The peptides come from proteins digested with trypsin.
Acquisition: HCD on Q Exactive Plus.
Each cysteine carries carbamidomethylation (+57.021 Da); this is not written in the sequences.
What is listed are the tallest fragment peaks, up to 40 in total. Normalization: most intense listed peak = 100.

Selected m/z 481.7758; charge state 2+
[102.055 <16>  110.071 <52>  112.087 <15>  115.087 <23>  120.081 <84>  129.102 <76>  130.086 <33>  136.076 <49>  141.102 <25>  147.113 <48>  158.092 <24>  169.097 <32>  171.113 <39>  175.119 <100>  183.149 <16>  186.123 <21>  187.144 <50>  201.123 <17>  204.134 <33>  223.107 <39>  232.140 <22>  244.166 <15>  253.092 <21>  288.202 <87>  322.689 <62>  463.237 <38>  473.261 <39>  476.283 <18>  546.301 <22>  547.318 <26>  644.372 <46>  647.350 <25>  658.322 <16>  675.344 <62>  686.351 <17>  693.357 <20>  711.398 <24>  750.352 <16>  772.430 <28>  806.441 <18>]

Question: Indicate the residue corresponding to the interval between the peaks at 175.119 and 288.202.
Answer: The residue mass of leucine or isoleucine (L/I) is 113.084, which matches the gap of 113.083.

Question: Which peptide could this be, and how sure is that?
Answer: RIFEEIR
Chance of being right: 0.95

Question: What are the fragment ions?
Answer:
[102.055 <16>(Imm-E)  110.071 <52>(unassigned)  112.087 <15>(Imm-R-NH3)  115.087 <23>(unassigned)  120.081 <84>(Imm-F)  129.102 <76>(unassigned)  130.086 <33>(unassigned)  136.076 <49>(unassigned)  141.102 <25>(unassigned)  147.113 <48>(unassigned)  158.092 <24>(y(1)-NH3)  169.097 <32>(unassigned)  171.113 <39>(unassigned)  175.119 <100>(y(1))  183.149 <16>(unassigned)  186.123 <21>(unassigned)  187.144 <50>(unassigned)  201.123 <17>(unassigned)  204.134 <33>(unassigned)  223.107 <39>(unassigned)  232.140 <22>(unassigned)  244.166 <15>(unassigned)  253.092 <21>(unassigned)  288.202 <87>(y(2))  322.689 <62>(unassigned)  463.237 <38>(unassigned)  473.261 <39>(precursor-NH3(2+))  476.283 <18>(unassigned)  546.301 <22>(b(4))  547.318 <26>(unassigned)  644.372 <46>(unassigned)  647.350 <25>(a(5))  658.322 <16>(b(5)-NH3)  675.344 <62>(b(5))  686.351 <17>(unassigned)  693.357 <20>(y(5))  711.398 <24>(unassigned)  750.352 <16>(unassigned)  772.430 <28>(unassigned)  806.441 <18>(y(6))]

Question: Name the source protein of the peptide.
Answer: Nardilysin (NRDC, O43847), residues 540 to 546.